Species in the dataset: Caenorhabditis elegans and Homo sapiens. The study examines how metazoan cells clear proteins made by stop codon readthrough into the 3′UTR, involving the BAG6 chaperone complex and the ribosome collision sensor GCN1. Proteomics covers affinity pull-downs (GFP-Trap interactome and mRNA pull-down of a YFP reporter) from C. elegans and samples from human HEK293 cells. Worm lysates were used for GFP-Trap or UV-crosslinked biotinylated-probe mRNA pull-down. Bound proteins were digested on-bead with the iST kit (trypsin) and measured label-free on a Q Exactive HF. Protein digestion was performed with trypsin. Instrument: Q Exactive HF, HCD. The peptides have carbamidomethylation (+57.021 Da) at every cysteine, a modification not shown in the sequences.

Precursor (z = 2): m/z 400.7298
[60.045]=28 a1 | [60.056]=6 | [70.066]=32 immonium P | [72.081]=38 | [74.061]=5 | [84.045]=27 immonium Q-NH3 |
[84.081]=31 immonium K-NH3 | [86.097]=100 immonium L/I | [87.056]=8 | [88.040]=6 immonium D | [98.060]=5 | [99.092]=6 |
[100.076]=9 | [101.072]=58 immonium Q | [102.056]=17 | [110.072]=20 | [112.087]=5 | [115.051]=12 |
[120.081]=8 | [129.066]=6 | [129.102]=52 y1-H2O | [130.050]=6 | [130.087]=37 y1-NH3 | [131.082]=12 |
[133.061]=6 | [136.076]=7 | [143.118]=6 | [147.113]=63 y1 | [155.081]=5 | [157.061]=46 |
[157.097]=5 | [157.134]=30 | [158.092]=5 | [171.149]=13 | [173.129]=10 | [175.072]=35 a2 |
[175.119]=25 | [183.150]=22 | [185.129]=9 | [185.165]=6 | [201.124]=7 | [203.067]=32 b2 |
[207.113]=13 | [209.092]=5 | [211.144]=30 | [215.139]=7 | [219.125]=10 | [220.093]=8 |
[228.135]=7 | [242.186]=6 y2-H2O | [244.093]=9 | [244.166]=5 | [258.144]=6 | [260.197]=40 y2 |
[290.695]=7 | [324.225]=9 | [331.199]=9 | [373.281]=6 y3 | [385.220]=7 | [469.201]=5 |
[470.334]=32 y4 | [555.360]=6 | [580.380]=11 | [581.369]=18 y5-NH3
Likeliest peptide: SDQPILK (prob. 99%)
Theoretical neutral mass: 799.4440 Da | Matched intensity: 54% | Backbone bonds with an ion: 5 of 6 | From protein: ABC-type antigen peptide transporter (haf-4, Q9TZD9) | Precursor neutral mass: 799.445 Da | Residues whose order the peaks leave open: S1-D2